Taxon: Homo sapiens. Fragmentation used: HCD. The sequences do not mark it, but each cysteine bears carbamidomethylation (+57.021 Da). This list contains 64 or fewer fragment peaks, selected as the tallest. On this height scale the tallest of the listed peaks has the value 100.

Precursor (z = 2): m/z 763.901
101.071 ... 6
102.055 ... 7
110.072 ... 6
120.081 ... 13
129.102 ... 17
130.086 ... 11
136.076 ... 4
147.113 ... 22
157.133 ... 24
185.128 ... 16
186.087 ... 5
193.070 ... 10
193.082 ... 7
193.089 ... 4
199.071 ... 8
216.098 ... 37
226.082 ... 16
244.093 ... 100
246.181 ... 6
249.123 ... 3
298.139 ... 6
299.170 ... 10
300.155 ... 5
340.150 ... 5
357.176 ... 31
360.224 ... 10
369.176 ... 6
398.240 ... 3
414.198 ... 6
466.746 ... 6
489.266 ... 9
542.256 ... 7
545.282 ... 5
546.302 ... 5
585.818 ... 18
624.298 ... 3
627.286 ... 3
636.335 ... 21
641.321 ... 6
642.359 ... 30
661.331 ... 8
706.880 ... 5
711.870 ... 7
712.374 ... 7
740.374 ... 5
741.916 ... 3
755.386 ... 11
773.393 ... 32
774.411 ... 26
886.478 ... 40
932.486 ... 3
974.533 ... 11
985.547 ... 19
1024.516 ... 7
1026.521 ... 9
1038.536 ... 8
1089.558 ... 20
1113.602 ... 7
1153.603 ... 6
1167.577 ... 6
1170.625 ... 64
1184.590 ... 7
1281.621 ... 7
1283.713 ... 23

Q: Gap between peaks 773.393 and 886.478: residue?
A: Delta = 113.085; match: leucine or isoleucine (L/I) (residue mass 113.084).

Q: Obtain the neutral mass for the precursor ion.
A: In daltons, 1525.787, from (m/z − 1.00728) × 2.

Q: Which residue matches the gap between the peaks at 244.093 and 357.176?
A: gap=113.083; residue=leucine or isoleucine (L/I); residue mass=113.084

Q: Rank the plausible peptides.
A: NEIGQVLHFENVK, high, 99%

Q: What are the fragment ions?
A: y1 +K = 147.113, y2 +V = 246.181, y3 +N = 360.224, y4 +E = 489.266, y5 +F = 636.335, y6 +H = 773.393, y7 +L = 886.478, y8 +V = 985.547, y9 +Q = 1113.602, y10 +G = 1170.625, y10^2 = 585.818, y11 +I = 1283.713, y11^2 = 642.359, y12^2 +E = 706.880, b2 +NE = 244.093, b3 +I = 357.176, b4 +G = 414.198, b5 +Q = 542.256, b6 +V = 641.321, b9 +LHF = 1038.536, b10 +E = 1167.577, b11 +N = 1281.621, y1-H2O = 129.102, y1-NH3 = 130.086, y10-NH3 = 1153.603, b2-H2O = 226.082, b3-NH3 = 340.150, b6-NH3 = 624.298, a2 = 216.098, parent-NH3^2 = 755.386, int(GQ) = 186.087, int(IGQ) = 299.170, int(EIG) = 300.155, int(IGQV) = 398.240, imm Q = 101.071, imm E = 102.055, imm H = 110.072, imm F = 120.081